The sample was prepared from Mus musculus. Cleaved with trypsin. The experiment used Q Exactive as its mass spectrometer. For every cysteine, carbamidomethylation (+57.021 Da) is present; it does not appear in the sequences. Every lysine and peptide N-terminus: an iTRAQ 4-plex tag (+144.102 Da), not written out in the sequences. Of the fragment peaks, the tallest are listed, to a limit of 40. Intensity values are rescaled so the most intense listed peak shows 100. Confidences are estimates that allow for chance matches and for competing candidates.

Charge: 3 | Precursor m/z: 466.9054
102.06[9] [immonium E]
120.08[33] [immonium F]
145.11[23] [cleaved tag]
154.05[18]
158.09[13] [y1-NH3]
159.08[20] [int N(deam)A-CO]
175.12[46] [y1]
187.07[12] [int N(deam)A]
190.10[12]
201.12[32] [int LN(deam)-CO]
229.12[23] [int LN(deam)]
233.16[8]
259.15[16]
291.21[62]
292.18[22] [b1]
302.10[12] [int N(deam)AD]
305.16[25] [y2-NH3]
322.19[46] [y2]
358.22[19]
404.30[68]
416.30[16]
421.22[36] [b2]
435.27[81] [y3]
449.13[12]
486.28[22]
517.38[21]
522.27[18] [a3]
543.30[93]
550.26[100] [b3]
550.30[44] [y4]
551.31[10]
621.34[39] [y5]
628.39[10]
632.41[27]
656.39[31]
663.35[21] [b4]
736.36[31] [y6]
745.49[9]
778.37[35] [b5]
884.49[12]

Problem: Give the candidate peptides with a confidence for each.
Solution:
#1 FEELN(deam)ADLFR	0.99

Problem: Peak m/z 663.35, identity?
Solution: mz=663.35; ion=b4; description=the first 4 residues (FEEL), charge 1+

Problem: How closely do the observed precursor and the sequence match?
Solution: The computed m/z is 466.9056; the error is therefore -0.4 ppm.

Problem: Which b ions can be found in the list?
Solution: b1, b2, b3, b4 and b5.